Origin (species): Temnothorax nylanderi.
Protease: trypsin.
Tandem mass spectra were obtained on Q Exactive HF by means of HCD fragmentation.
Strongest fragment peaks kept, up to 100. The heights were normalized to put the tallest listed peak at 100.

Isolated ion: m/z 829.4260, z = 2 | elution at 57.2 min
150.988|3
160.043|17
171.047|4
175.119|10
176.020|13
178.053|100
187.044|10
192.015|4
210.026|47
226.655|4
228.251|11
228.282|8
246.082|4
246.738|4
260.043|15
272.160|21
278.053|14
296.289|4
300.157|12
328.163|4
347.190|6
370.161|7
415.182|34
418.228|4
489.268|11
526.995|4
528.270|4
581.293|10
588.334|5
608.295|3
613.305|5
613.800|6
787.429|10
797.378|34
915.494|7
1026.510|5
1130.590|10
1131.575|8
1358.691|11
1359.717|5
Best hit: [+57.0215]-IEDLSQQAQVAAAEK
Chance of being right: 0.65
Other candidates: IE[+57.0215]DLSQQAQVAAAEK (0.05)
Neutral mass: 1656.837 Da
Fragment matches for the first candidate: b3 (415.182) | a2 (272.160) | b2 (300.157) | y5 (489.268) | y13 (1358.691) | y11 (1130.590) | y8 (787.429) | y9 (915.494) | y3 (347.190) | y6 (588.334) | y10-NH3 (1026.510) | y4 (418.228) | b4 (528.270) | internal-QQA (328.163)